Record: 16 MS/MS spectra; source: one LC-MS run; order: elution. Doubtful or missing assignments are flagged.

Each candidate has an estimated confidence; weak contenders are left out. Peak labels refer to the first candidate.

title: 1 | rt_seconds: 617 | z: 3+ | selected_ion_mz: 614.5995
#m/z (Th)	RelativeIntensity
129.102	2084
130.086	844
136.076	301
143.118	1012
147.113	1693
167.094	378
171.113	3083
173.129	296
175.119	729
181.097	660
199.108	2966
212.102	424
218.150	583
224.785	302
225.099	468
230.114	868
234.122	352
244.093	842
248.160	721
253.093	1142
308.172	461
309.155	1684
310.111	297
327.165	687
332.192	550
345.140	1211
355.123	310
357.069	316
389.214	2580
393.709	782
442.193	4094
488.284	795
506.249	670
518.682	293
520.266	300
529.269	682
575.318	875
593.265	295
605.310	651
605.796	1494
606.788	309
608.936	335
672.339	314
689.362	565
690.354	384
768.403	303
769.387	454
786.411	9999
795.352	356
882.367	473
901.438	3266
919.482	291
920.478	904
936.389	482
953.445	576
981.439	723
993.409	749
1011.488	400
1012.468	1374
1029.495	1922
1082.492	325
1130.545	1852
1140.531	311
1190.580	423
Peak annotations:
- y1, 175.119
- y7, 936.389
- y8, 993.409
- y14++, 795.352
- b2, 253.093
- b6-H2O, 593.265
- a2, 225.099
Ranked matches:
- DHTVSATHGDMD[Carbamidomethyl]QNTR (prob. 0.15)
- DHTVSATHGD[Carbamidomethyl]MDQNTR (prob. 0.15)
- DHTVSATHGDM[Carbamidomethyl]DQNTR (prob. 0.05)
These differ only in where the modification sits.

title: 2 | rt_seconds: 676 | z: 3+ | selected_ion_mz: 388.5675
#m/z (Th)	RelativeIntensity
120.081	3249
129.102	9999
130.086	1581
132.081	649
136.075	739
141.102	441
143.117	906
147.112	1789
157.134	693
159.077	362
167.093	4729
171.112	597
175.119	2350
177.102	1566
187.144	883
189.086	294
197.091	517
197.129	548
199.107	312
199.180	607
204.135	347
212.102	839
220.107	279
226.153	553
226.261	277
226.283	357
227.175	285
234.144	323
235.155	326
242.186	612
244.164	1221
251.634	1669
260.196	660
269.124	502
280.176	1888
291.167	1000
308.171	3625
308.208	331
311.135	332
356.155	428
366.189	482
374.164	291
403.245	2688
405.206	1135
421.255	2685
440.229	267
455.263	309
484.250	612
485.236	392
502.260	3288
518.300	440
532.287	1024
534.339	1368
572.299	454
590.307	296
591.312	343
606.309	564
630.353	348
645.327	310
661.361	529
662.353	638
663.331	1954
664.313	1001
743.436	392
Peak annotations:
- y1, 147.112
- y2, 234.144
- y3, 291.167
- y4, 405.206
- y5, 502.260
- y5++, 251.634
- y6, 630.353
- y7, 743.436
- b2, 308.171
- b3, 421.255
- b4, 534.339
- y1-H2O, 129.102
- y1-NH3, 130.086
- y5-H2O, 484.250
- y5-NH3, 485.236
- b3-H2O, 403.245
- a1, 167.093
- a2, 280.176
- internal LI-CO, 199.180
- internal PN, 212.102
- internal KP, 226.153
- internal LI, 227.175
- internal LK, 242.186
- internal PNG, 269.124
- internal PNGS, 356.155
Ranked matches:
- H[Carbamidomethyl]LILKPNGSK (prob. 0.35)
- [Carbamidomethyl]-HLILKPNGSK (prob. 0.35)
These differ only in where the modification sits.

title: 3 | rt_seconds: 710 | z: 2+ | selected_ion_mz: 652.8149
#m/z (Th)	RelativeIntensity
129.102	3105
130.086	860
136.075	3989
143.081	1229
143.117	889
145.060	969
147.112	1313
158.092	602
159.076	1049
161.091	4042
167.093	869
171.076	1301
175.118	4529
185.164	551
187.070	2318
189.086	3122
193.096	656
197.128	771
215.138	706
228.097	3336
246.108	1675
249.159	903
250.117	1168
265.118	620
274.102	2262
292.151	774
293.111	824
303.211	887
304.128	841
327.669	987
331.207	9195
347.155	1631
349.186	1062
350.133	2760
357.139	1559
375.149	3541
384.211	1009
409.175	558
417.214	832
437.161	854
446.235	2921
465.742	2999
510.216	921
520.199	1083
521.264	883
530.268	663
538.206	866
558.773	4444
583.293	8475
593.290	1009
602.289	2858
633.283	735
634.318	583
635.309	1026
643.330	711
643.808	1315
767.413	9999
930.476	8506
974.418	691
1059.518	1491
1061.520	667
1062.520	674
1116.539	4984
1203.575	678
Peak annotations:
- y1, 175.118
- y3, 331.207
- y4, 446.235
- y5, 583.293
- y6++, 327.669
- y7, 767.413
- y7++, 384.211
- y8, 930.476
- y8++, 465.742
- y9, 1059.518
- y9++, 530.268
- y10, 1116.539
- y10++, 558.773
- y11, 1203.575
- y11++, 602.289
- b2, 189.086
- b3, 246.108
- b4, 375.149
- b9, 974.418
- y1-NH3, 158.092
- b2-H2O, 171.076
- b3-H2O, 228.097
- b4-H2O, 357.139
- b5-H2O, 520.199
- b6-H2O, 633.283
- a2, 161.091
- a4, 347.155
- precursor-H2O++, 643.808
- internal SG, 145.060
- internal GE-CO, 159.076
- internal GE, 187.070
- internal EY-CO, 265.118
- internal SGE, 274.102
- internal EY, 293.111
- internal GEY, 350.133
- imm. Y, 136.075
Ranked matches:
- TSGEYLAHN[Deamidated]GVR (prob. 0.99)

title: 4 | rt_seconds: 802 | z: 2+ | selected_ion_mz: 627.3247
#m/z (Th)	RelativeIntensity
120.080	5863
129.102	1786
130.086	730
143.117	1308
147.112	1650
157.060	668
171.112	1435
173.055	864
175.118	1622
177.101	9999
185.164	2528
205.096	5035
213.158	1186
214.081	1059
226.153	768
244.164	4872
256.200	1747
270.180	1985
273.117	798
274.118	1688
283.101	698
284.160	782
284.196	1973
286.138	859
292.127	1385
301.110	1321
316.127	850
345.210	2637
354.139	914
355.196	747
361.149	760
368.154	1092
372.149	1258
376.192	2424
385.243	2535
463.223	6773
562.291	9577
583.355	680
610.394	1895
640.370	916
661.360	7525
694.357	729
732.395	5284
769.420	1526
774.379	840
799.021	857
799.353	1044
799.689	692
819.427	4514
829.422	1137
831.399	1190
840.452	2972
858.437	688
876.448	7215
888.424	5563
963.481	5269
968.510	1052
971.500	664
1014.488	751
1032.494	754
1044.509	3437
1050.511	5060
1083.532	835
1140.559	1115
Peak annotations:
- y1, 147.112
- y5, 640.370
- y6, 769.420
- y7, 840.452
- y9, 968.510
- y10, 1083.532
- y11, 1140.559
- b2, 171.112
- b3, 286.138
- y1-H2O, 129.102
- y1-NH3, 130.086
- a2, 143.117
Ranked matches:
- LGDGAAESLH[Carbamidomethyl]VK (prob. 0.20)
- LGDGAAE[Carbamidomethyl]SLHVK (prob. 0.15)
These differ only in where the modification sits.

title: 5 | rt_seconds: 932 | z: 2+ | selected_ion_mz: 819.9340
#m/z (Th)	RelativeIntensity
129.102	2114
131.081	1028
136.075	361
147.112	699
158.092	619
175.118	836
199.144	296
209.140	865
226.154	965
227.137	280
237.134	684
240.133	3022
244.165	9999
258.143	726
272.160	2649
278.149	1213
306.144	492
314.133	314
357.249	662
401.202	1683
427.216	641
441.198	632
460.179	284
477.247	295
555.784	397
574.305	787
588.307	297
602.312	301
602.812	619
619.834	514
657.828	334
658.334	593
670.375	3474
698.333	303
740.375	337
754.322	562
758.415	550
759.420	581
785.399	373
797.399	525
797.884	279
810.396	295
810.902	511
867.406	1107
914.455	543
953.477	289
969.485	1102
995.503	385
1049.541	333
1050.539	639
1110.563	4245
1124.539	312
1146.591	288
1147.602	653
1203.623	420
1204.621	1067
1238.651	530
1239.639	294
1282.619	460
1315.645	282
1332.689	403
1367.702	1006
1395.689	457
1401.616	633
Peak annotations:
- y1, 147.112
- y2, 244.165
- y3, 357.249
- y6, 670.375
- y7, 785.399
- y10, 1110.563
- y10++, 555.784
- y11, 1238.651
- y11++, 619.834
- y12, 1367.702
- b2, 272.160
- b3, 401.202
- b8, 969.485
- b11, 1282.619
- b12, 1395.689
- y1-H2O, 129.102
- y2-H2O, 226.154
- y2-NH3, 227.137
- y9-H2O, 995.503
- a1, 131.081
- internal EK-H2O, 240.133
- internal EK, 258.143
- internal PSE, 314.133
- internal PSEL, 427.216
- internal PVED, 441.198
Ranked matches:
- [Carbamidomethyl]-TIEKPVEDPSELPK (prob. 0.70)

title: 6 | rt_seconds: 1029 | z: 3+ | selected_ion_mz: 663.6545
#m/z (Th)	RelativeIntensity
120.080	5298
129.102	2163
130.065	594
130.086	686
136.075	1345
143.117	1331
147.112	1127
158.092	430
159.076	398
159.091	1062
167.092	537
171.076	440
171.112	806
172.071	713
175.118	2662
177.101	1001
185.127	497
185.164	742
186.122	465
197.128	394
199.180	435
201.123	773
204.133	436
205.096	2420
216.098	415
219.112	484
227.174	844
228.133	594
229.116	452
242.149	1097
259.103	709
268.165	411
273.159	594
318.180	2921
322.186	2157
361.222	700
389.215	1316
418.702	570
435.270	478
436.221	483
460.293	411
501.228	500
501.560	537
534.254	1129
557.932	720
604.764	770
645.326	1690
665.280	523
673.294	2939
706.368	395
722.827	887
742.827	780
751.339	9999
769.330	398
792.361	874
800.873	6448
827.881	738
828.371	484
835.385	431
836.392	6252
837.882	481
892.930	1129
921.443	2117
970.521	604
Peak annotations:
- y1, 175.118
- y2, 322.186
- y9++, 604.764
- y10++, 673.294
- y11++, 722.827
- y12++, 751.339
- y13++, 800.873
- y14++, 836.392
- y14+++, 557.932
- y15++, 892.930
- y16++, 921.443
- b2, 205.096
- b3, 318.180
- b4, 389.215
- y1-NH3, 158.092
- y12-NH3++, 742.827
- y13-NH3++, 792.361
- y14-NH3++, 827.881
- a2, 177.101
- a4, 361.222
- internal GL-CO, 143.117
- internal GL, 171.112
- internal LA, 185.127
- internal AVG, 228.133
- internal GLA, 242.149
- imm. F, 120.080
Ranked matches:
- FGLAVGVHNEE[Carbamidomethyl]GRDEFR (prob. 0.25)
- FGLAVGVHNE[Carbamidomethyl]EGRDEFR (prob. 0.25)
- FGLAVGVHNEEGRD[Carbamidomethyl]EFR (prob. 0.10)
- FGLAVGVH[Carbamidomethyl]NEEGRDEFR (prob. 0.05)
These differ only in where the modification sits.

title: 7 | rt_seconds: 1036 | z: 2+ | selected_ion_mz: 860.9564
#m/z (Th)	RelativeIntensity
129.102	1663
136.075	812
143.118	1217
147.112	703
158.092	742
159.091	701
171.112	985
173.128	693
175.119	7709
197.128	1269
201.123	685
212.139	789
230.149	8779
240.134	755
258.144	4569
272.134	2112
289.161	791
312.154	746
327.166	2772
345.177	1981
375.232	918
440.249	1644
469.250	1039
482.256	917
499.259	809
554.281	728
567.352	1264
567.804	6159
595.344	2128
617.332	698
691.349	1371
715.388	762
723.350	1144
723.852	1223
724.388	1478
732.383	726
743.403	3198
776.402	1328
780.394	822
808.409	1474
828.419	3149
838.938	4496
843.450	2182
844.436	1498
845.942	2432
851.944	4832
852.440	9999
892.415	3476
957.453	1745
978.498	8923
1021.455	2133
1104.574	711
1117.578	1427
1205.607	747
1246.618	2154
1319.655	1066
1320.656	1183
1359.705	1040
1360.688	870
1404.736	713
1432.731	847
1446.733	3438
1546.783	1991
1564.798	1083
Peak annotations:
- y1, 175.119
- y2, 289.161
- y5, 617.332
- y6, 780.394
- y8, 978.498
- y9++, 567.804
- y12++, 732.383
- b2, 258.144
- b3, 345.177
- b6, 743.403
- b9, 1104.574
- b10, 1205.607
- b11, 1319.655
- b12, 1432.731
- b13, 1546.783
- y1-NH3, 158.092
- y2-NH3, 272.134
- y4-NH3, 499.259
- y9-NH3, 1117.578
- y10-NH3, 1246.618
- y11-NH3, 1359.705
- y12-NH3, 1446.733
- b2-H2O, 240.134
- b3-H2O, 327.166
- b4-H2O, 440.249
- a2, 230.149
- precursor-H2O++, 851.944
- precursor-NH3++, 852.440
- internal LS-CO, 173.128
- internal LS, 201.123
- imm. Y, 136.075
- b11 isotope, 1320.656
Ranked matches:
- [Carbamidomethyl]-SLSIERPTYTNLNR (prob. 0.70)

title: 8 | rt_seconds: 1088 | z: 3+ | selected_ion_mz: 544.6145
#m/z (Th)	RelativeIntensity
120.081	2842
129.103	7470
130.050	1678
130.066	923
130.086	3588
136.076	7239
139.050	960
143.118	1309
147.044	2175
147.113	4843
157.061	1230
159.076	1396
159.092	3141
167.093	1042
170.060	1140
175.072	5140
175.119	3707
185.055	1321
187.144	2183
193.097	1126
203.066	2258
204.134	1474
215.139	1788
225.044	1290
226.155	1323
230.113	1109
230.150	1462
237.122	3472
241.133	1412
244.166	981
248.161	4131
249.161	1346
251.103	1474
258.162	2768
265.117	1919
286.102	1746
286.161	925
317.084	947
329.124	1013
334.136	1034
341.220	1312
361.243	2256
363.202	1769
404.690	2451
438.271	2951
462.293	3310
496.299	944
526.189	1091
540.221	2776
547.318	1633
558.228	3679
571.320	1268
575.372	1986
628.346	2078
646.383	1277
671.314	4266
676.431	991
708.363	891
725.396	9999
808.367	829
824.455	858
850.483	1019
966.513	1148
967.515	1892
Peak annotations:
- y1, 175.119
- y5, 571.320
- y5++, 286.161
- y6, 628.346
- y7, 725.396
- y7++, 363.202
- y8, 824.455
- b2, 329.124
- b5, 558.228
- b6, 671.314
- b7, 808.367
- b7++, 404.690
- y7-NH3, 708.363
- b5-H2O, 540.221
- internal ASA, 230.113
- imm. Y, 136.076
Ranked matches:
- [Formyl]-YHASAIHVPGPEVAR (prob. 0.90)

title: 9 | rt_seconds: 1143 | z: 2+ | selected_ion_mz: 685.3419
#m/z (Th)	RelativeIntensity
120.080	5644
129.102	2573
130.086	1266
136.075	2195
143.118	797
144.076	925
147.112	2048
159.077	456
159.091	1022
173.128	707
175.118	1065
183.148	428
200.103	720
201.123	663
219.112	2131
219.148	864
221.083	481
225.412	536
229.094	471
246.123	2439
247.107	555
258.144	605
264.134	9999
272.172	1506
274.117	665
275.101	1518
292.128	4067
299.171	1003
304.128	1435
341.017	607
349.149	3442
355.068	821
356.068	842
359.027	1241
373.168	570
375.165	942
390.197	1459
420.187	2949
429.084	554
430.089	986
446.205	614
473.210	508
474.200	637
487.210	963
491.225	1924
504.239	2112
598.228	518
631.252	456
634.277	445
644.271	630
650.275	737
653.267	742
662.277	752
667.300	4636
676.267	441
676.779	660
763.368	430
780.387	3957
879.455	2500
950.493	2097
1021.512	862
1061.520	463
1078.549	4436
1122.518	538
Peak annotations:
- y1, 147.112
- y3, 390.197
- y4, 504.239
- y5, 667.300
- y6, 780.387
- y7, 879.455
- y8, 950.493
- y10, 1078.549
- b2, 292.128
- b3, 349.149
- b4, 420.187
- b5, 491.225
- y1-H2O, 129.102
- y1-NH3, 130.086
- y2-H2O, 258.144
- y3-NH3, 373.168
- y4-NH3, 487.210
- y5-NH3, 650.275
- y10-NH3, 1061.520
- b2-H2O, 274.117
- b5-H2O, 473.210
- a2, 264.134
- internal GAA, 200.103
- internal NN, 229.094
- internal GAAV, 299.171
- imm. F, 120.080
- imm. Y, 136.075
Ranked matches:
- [Carbamidomethyl]-SFGAAVIYNNEK (prob. 0.45)

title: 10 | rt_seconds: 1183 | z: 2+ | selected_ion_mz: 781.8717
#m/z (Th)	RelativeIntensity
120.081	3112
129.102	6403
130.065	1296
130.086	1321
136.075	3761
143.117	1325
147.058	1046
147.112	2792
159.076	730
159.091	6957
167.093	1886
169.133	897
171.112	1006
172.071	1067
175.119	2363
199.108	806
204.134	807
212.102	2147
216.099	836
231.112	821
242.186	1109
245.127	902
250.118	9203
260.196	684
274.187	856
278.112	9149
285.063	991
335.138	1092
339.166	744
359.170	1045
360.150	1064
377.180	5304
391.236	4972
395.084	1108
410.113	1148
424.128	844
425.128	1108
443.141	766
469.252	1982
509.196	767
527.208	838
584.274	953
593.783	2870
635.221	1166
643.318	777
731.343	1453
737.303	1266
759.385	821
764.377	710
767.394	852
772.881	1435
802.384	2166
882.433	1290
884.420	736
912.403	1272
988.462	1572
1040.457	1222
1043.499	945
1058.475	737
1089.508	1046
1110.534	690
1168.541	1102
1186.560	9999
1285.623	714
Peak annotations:
- y1, 147.112
- y3, 469.252
- y4, 584.274
- y5, 731.343
- y6, 802.384
- y7, 988.462
- y8, 1089.508
- y9, 1186.560
- y9++, 593.783
- y10, 1285.623
- y10++, 643.318
- b2, 278.112
- b3, 377.180
- y1-H2O, 129.102
- y1-NH3, 130.086
- y9-H2O, 1168.541
- b3-H2O, 359.170
- b3-NH3, 360.150
- a2, 250.118
- internal PT-CO, 171.112
- internal PT, 199.108
- imm. F, 120.081
- imm. Y, 136.075
- imm. W, 159.091
Ranked matches:
- NYVPTWAFDH[Carbamidomethyl]QK (prob. 0.70)

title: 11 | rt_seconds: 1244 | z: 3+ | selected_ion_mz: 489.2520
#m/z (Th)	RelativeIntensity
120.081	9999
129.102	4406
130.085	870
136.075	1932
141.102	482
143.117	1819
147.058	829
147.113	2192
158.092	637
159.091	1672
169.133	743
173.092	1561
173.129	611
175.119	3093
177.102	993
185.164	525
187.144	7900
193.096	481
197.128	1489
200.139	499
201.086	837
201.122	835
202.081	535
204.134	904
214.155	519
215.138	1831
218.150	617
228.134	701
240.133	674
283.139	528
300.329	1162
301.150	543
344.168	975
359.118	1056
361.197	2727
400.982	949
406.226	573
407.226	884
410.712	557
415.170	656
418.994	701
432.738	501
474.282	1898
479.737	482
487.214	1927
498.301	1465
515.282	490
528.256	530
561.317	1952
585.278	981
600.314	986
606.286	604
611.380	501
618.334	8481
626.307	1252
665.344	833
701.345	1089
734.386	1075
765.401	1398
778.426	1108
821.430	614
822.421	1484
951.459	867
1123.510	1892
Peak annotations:
- y1, 175.119
- y2, 361.197
- y3, 474.282
- y4, 561.317
- y5, 618.334
- y6, 765.401
- y7, 822.421
- y8, 951.459
- y9, 1123.510
- y10++, 626.307
- b2, 215.138
- b4, 515.282
- b6, 701.345
- y1-NH3, 158.092
- y2-NH3, 344.168
- y5-H2O, 600.314
- b2-H2O, 197.128
- a2, 187.144
- internal SL-CO, 173.129
- internal SL, 201.122
- internal KD[Carbamidomethyl], 301.150
- internal D[Carbamidomethyl]EG, 359.118
- internal KD[Carbamidomethyl]EG, 487.214
- imm. F, 120.081
- imm. W, 159.091
Ranked matches:
- TIKD[Carbamidomethyl]EGFGSLWR (prob. 0.70)

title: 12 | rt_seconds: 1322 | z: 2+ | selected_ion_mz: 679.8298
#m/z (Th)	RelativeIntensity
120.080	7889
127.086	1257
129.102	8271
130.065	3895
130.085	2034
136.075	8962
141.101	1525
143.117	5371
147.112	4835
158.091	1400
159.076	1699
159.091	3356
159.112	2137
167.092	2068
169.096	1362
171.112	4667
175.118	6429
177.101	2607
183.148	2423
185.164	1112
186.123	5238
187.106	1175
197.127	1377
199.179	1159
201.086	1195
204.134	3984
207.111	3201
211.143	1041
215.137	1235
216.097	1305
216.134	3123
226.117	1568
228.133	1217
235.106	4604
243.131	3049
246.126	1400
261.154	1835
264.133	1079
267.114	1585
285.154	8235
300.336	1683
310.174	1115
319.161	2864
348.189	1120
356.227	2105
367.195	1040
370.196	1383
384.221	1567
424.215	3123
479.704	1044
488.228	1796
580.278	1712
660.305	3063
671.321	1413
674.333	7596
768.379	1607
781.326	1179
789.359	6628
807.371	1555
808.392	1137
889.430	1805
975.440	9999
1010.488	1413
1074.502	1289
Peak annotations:
- y1, 175.118
- y5, 674.333
- y6, 789.359
- y7, 975.440
- y7++, 488.228
- y8, 1074.502
- b2, 171.112
- b3, 285.154
- b4, 384.221
- y1-NH3, 158.091
- y7-NH3++, 479.704
- b4-NH3, 367.195
- a2, 143.117
- a4, 356.227
- precursor-NH3++, 671.321
- imm. F, 120.080
- imm. W, 159.091
Ranked matches:
- GLNVWDGFTH[Carbamidomethyl]R (prob. 0.70)

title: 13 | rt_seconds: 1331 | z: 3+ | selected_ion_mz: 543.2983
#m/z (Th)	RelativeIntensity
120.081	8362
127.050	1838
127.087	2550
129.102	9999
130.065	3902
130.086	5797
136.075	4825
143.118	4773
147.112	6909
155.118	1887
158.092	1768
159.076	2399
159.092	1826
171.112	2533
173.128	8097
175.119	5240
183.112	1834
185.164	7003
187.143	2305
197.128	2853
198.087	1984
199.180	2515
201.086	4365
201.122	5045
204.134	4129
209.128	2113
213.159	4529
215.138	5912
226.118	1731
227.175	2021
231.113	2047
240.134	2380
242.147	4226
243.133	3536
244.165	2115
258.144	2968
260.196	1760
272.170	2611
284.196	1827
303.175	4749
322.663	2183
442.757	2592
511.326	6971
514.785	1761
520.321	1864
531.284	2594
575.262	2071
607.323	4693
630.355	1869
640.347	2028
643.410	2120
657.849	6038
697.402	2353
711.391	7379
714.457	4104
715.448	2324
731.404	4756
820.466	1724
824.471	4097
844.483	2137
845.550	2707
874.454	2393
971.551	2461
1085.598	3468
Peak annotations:
- y1, 175.119
- y5, 640.347
- y6, 711.391
- y7, 824.471
- y8, 971.551
- y9++, 514.785
- y10, 1085.598
- y12++, 607.323
- y13++, 657.849
- b2, 201.122
- y1-NH3, 158.092
- b2-H2O, 183.112
- a2, 173.128
- imm. F, 120.081
Ranked matches:
- ISITGAGGFIASH[Carbamidomethyl]IAR (prob. 0.30)

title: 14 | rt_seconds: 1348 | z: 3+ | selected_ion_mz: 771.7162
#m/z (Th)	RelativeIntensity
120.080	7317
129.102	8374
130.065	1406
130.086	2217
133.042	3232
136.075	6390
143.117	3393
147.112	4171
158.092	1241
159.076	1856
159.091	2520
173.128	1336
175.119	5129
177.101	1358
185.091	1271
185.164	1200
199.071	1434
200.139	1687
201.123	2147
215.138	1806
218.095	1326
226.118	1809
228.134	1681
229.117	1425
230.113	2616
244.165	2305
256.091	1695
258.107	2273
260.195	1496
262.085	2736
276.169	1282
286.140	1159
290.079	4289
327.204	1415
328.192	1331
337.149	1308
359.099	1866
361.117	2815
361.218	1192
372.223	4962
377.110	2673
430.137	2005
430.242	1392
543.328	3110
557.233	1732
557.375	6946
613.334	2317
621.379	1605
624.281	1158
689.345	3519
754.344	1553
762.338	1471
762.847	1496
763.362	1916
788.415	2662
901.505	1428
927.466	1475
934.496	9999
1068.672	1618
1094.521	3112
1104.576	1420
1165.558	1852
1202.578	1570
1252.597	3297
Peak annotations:
- y1, 147.112
- y3, 372.223
- y6, 689.345
- y7, 788.415
- b2, 258.107
- b14++, 763.362
- y1-H2O, 129.102
- y1-NH3, 130.086
- y5-NH3++, 286.140
- b12-H2O++, 624.281
- a2, 230.113
- imm. F, 120.080
Ranked matches:
- [Carbamidomethyl]-AEEAINHLGADSFLVTTDPQK (prob. 0.30)
- AE[Carbamidomethyl]EAINHLGADSFLVTTDPQK (prob. 0.10)
These differ only in where the modification sits.

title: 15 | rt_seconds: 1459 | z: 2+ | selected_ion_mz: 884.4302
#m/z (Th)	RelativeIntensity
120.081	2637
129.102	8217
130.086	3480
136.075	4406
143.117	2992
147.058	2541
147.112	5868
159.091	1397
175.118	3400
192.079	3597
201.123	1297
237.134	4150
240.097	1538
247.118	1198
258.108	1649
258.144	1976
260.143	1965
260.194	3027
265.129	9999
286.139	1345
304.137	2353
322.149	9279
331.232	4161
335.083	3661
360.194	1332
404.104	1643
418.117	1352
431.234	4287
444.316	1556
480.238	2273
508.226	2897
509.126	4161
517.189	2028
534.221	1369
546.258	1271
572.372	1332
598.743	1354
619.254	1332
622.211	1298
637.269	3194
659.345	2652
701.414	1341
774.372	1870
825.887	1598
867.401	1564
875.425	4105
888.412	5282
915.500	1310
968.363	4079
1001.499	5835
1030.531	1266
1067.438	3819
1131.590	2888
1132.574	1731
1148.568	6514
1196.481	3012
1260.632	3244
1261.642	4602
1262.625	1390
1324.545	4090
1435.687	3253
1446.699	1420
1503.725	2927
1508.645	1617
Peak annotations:
- y1, 147.112
- y2, 260.194
- y3, 331.232
- y4, 444.316
- y5, 572.372
- y6, 701.414
- y8, 915.500
- y9, 1030.531
- y10, 1131.590
- y11, 1260.632
- y12, 1446.699
- y13, 1503.725
- b2, 265.129
- b3, 322.149
- b4, 508.226
- b5, 637.269
- b8, 968.363
- b9, 1067.438
- b9++, 534.221
- b10, 1196.481
- b10++, 598.743
- b11, 1324.545
- b13, 1508.645
- y1-H2O, 129.102
- y1-NH3, 130.086
- b2-H2O, 247.118
- b3-H2O, 304.137
- b5-H2O, 619.254
- a2, 237.134
- precursor-H2O++, 875.425
- internal EQ-H2O, 240.097
- internal EQ, 258.108
- imm. W, 159.091
- y11 isotope, 1261.642
Ranked matches:
- [Formyl]-VHGWETDDVEQIAIK (prob. 0.70)

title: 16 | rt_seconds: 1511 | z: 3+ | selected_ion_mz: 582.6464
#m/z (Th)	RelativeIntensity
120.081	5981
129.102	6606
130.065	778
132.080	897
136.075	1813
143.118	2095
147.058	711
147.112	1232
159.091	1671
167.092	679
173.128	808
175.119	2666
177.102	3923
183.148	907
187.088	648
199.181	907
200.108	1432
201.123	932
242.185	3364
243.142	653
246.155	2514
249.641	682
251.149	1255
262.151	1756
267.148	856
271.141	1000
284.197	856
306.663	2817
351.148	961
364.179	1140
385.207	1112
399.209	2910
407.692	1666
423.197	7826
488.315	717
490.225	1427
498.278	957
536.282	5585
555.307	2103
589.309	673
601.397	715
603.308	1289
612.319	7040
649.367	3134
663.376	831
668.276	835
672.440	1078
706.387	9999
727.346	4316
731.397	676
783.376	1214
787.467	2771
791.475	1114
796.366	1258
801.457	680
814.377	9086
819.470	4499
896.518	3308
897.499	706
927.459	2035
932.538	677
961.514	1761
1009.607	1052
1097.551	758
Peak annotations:
- y1, 175.119
- y2, 262.151
- y3, 399.209
- y3++, 200.108
- y4, 498.278
- y4++, 249.641
- y6, 612.319
- y6++, 306.663
- y7, 727.346
- y7++, 364.179
- y8, 814.377
- y8++, 407.692
- y9, 927.459
- b4, 423.197
- b5, 536.282
- b6, 649.367
- b7, 706.387
- b8, 819.470
- y8-H2O, 796.366
- b8-H2O, 801.457
- a8, 791.475
- internal TV-CO, 173.128
- internal TV, 201.123
- internal HL, 251.149
- internal LIG, 284.197
Ranked matches:
- [Formyl]-GTVHLIGLLSDGGVHSR (prob. 0.85)

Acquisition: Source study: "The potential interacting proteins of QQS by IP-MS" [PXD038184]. Source species: Arabidopsis thaliana. The study looks for proteins that interact with QQS during Arabidopsis pollen development. Anther proteins from wild type and from plants overexpressing tagged QQS (35S:QQS-Flag or 35S:QQS-GFP) at flower stages 12-15 were immunoprecipitated with anti-Flag or GFP-Trap beads and analysed by mass spectrometry. Sample conditions: material: anthers; time: flower stage 12-15; extract: immunoprecipitate. The protease here was trypsin. Fragmentation by HCD; spectra measured on LTQ.